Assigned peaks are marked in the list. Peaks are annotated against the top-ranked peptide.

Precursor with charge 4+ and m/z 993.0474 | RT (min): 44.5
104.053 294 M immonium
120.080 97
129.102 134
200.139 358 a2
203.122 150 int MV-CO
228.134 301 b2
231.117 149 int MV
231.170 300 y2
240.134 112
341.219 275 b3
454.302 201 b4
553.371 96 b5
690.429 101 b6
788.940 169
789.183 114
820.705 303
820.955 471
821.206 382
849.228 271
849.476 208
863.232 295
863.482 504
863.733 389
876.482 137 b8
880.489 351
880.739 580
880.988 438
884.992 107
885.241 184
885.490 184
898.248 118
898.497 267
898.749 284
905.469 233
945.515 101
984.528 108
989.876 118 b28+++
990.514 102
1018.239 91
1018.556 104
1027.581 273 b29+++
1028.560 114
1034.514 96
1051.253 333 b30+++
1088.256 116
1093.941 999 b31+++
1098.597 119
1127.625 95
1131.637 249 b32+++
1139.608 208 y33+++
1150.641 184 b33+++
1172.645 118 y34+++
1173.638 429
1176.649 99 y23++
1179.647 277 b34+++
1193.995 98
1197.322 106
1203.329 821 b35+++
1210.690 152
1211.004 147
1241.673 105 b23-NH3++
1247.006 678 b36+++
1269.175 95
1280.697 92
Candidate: NIILVHGEEKATQALAGALRERQANPVSIAQLGSAMVL [90%]
Mods: none; Monoisotopic mass: 3968.1630 Da; Mass error: -0.6 ppm; Cleavages seen: 16 of 37; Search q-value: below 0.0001; Order not fixed by the main ion series: N1-I2, G7-E8, E9-L15, A16-S28, V37-L38

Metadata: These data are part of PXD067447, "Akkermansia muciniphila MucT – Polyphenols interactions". Species: Akkermansia muciniphila ATCC BAA-835. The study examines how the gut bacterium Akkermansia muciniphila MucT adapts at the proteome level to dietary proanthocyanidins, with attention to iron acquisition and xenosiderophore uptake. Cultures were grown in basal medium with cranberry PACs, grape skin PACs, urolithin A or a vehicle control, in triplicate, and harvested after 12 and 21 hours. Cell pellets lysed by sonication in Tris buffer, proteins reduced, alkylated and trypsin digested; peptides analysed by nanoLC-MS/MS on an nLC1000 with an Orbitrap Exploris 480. Conditions of this sample: strain: MucT (ATCC BAA-835); material: cells; medium: basal medium; treatment: vehicle control; time: 21 h. The proteins were cleaved with trypsin. Note that the data were acquired on Orbitrap Exploris 480 with HCD fragmentation.